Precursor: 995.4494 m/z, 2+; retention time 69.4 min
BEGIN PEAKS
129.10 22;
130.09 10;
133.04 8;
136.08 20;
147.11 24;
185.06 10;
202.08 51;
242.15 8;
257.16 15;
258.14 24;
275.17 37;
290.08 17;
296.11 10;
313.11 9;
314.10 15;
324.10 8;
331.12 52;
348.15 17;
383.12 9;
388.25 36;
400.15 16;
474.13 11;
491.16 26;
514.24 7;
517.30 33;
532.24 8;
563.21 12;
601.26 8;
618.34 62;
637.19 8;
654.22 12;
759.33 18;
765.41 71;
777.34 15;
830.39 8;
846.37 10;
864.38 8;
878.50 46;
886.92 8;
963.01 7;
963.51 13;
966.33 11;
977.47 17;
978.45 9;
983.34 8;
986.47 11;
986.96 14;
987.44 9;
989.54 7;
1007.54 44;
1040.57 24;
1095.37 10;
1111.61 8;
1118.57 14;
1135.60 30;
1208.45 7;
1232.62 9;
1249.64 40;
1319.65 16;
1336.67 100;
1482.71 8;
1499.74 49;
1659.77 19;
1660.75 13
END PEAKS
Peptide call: SNEC[Carbamidomethyl]YSNQELFTEIQK [99%]
PTMs: carbamidomethylation on C4
Formula: C84H128N22O32S
Theoretical neutral mass: 1988.8786 Da
Backbone bonds with an ion: 14 of 15
Fragment matches:
BEGIN PEAKS
129.10 22 y1-H2O;
130.09 10 y1-NH3;
133.04 8 immonium C(cam);
136.08 20 immonium Y;
147.11 24 y1;
185.06 10 b2-NH3;
202.08 51 b2;
242.15 8 int. IQ;
257.16 15 y2-H2O;
258.14 24 y2-NH3;
275.17 37 y2;
290.08 17 int. EC[Carbamidomethyl];
296.11 10 int. C[Carbamidomethyl]Y-CO;
313.11 9 b3-H2O;
314.10 15 b3-NH3;
324.10 8 int. C[Carbamidomethyl]Y;
331.12 52 b3;
348.15 17 none;
383.12 9 none;
388.25 36 y3;
400.15 16 none;
474.13 11 b4-NH3;
491.16 26 b4;
514.24 7 none;
517.30 33 y4;
532.24 8 none;
563.21 12 none;
601.26 8 none;
618.34 62 y5;
637.19 8 b5-NH3;
654.22 12 b5;
759.33 18 none;
765.41 71 y6;
777.34 15 none;
830.39 8 y13 2+;
846.37 10 none;
864.38 8 none;
878.50 46 y7;
886.92 8 none;
963.01 7 none;
963.51 13 none;
966.33 11 b8-NH3;
977.47 17 none;
978.45 9 none;
983.34 8 none;
986.47 11 none;
986.96 14 none;
987.44 9 none;
989.54 7 y8-H2O;
1007.54 44 y8;
1040.57 24 none;
1095.37 10 b9-NH3;
1111.61 8 none;
1118.57 14 y9-NH3;
1135.60 30 y9;
1208.45 7 b10-NH3;
1232.62 9 y10-NH3;
1249.64 40 y10;
1319.65 16 y11-NH3;
1336.67 100 y11;
1482.71 8 y12-NH3;
1499.74 49 y12;
1659.77 19 y13;
1660.75 13 none
END PEAKS

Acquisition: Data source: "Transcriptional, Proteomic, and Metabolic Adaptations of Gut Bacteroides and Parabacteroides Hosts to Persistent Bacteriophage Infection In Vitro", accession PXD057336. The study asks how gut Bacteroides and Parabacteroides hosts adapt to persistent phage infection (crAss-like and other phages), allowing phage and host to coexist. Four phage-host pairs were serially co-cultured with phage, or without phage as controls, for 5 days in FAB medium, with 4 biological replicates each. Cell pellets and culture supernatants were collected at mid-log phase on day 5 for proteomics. Proteins were proteolysed with trypsin. The spectra come from Orbitrap Exploris 480, and fragmentation was by HCD.